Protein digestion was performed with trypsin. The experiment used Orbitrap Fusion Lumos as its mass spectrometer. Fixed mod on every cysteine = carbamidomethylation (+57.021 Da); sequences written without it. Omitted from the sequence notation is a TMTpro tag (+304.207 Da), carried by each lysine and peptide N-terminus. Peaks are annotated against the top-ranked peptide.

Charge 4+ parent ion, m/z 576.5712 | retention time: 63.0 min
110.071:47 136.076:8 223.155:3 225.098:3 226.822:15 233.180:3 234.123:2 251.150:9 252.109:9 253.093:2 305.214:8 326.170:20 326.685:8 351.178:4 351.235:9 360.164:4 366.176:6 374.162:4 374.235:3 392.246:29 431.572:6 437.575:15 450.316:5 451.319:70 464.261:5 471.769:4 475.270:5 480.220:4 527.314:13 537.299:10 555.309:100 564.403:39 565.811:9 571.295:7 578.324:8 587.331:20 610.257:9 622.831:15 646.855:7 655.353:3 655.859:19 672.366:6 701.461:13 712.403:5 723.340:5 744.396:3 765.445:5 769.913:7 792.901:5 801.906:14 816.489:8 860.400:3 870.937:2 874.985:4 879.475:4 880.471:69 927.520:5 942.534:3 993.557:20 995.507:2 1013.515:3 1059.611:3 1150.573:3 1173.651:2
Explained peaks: none made
Top hit: no peptide assigned
Observed mass: 2302.256 Da